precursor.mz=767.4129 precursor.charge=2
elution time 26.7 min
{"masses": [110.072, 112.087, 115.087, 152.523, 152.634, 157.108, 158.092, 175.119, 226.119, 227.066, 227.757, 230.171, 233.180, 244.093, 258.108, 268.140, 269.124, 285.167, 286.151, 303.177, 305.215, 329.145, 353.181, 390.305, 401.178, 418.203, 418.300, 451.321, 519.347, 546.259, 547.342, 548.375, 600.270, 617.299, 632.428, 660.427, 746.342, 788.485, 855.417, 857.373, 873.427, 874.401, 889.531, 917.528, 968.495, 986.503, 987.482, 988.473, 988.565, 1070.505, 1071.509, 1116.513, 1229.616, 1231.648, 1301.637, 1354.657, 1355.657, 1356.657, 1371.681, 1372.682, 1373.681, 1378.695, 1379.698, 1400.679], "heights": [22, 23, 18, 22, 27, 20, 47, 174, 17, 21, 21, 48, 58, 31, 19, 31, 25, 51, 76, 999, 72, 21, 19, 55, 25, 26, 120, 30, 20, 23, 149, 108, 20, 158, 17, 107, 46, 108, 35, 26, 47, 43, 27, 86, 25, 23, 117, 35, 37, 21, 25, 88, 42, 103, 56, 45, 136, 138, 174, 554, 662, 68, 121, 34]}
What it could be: {"[TMTpro]-LELQEAQDQR": "confident"}
Calculated monoisotopic mass: 1532.8119 Da | Precursor mass error: -0.4 ppm | Intensity explained: 52% | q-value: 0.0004 | Taxon: Homo sapiens | Order taken from the database: none
What each peak is: 112.087 (imm. R-NH3) | 157.108 (y1-H2O) | 158.092 (y1-NH3) | 175.119 (y1) | 244.093 (internal QD) | 258.108 (internal QE) | 285.167 (y2-H2O) | 286.151 (y2-NH3) | 303.177 (y2) | 305.215 (intact tag) | 329.145 (internal QEA) | 390.305 (a1) | 401.178 (y3-NH3) | 418.203 (y3) | 418.300 (b1) | 519.347 (a2) | 546.259 (y4) | 547.342 (b2) | 600.270 (y5-NH3) | 617.299 (y5) | 632.428 (a3) | 660.427 (b3) | 746.342 (y6) | 788.485 (b4) | 857.373 (y7-NH3) | 874.401 (y7) | 889.531 (a5) | 917.528 (b5) | 987.482 (y8) | 988.565 (b6) | 1116.513 (y9) | 1231.648 (b8)

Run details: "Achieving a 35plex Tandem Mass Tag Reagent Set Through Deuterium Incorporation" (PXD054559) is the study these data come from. Sample species: Homo sapiens. Sample conditions: material: cells. For digestion, trypsin was used. Fragmentation = HCD.